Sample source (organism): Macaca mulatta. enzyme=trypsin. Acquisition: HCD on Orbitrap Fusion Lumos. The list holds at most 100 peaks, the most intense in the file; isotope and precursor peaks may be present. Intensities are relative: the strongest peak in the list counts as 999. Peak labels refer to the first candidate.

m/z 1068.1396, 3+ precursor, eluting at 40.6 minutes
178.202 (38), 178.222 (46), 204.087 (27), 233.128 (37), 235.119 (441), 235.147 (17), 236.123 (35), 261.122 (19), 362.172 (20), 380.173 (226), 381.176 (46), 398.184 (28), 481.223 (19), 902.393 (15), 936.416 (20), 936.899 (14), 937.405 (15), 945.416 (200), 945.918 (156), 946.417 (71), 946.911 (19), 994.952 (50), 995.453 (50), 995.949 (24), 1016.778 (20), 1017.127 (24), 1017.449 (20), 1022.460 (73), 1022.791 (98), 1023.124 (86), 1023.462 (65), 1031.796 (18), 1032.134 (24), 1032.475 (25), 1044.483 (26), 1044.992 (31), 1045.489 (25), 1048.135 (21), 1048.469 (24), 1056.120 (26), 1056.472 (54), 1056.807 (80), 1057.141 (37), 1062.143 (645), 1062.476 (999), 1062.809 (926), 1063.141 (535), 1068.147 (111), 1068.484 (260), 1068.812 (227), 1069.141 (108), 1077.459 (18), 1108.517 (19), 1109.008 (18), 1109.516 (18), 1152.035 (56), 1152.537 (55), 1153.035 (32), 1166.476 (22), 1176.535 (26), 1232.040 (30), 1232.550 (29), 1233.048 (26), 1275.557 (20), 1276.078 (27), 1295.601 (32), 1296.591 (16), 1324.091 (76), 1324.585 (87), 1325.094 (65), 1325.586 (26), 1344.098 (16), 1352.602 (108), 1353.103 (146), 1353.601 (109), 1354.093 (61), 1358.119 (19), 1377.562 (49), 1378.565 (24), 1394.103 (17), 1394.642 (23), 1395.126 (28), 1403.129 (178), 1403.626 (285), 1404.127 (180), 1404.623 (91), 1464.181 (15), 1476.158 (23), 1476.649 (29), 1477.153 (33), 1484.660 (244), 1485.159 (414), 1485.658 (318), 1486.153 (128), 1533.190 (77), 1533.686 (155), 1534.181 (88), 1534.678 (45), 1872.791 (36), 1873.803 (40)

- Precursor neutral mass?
  3201.397 Da, i.e. (m/z − 1.00728) × 3.

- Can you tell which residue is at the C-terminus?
  Arginine (R)

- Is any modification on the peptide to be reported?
  Yes, this peptide has carbamidomethylation on C8, carbamidomethylation on C15, carbamidomethylation on C20 and carbamidomethylation on C26.

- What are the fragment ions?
  1166.476 [y10], 1377.562 [y12 +PN], 945.416 [y16^2], 994.952 [y17^2 +V], 1044.483 [y18^2 +V], 1108.517 [y19^2 +Q], 1152.035 [y20^2 +S], 1232.040 [y21^2 +C(+57.02)], 1275.557 [y22^2 +S], 1324.091 [y23^2 +P], 1352.602 [y24^2 +G], 1403.129 [y25^2 +T], 1484.660 [y26^2 +Y], 1533.190 [y27^2 +P], 1022.460 [y27^3], 235.119 [b2 +HP], 398.184 [b3 +Y], 1872.791 [y16-NH3], 936.899 [y16-NH3^2], 1344.098 [y24-NH3^2], 1394.103 [y25-H2O^2], 1476.158 [y26-NH3^2], 380.173 [b3-H2O], 481.223 [b4-H2O], 1295.601 [b12-H2O], 1062.143 [prec-H2O^3], 1068.147 [prec^3], 233.128 [internal PY-CO], 261.122 [internal PY], 362.172 [internal PYT], 236.123 [b2 13C], 381.176 [b3-H2O 13C], 937.405 [y16-NH3^2 13C], 945.918 [y16^2 13C], 946.417 [y16^2 13C2], 946.911 [y16^2 13C3], 995.453 [y17^2 13C], 995.949 [y17^2 13C2], 1022.791 [y27^3 13C], 1023.124 [y27^3 13C2], 1023.462 [y27^3 13C3], 1044.992 [y18^2 13C], 1045.489 [y18^2 13C2], 1062.476 [prec-H2O^3 13C], 1062.809 [prec-H2O^3 13C2], 1063.141 [prec-H2O^3 13C3], 1068.484 [prec^3 13C], 1068.812 [prec^3 13C2], 1069.141 [prec^3 13C3], 1152.537 [y20^2 13C], 1153.035 [y20^2 13C2], 1232.550 [y21^2 13C], 1233.048 [y21^2 13C2], 1324.585 [y23^2 13C], 1325.094 [y23^2 13C2], 1325.586 [y23^2 13C3], 1353.103 [y24^2 13C], 1353.601 [y24^2 13C2], 1354.093 [y24^2 13C3], 1378.565 [y12 13C], 1403.626 [y25^2 13C], 1404.127 [y25^2 13C2], 1404.623 [y25^2 13C3], 1476.649 [y26-NH3^2 13C], 1477.153 [y26-NH3^2 13C2], 1485.159 [y26^2 13C], 1485.658 [y26^2 13C2], 1486.153 [y26^2 13C3], 1533.686 [y27^2 13C], 1534.181 [y27^2 13C2], 1534.678 [y27^2 13C3], 1873.803 [y16-NH3 13C]

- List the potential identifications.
  HPYTGPSC(+57.02)SQVVPVC(+57.02)RPNPC(+57.02)QNSGTC(+57.02)SR
Estimated confidence: 0.99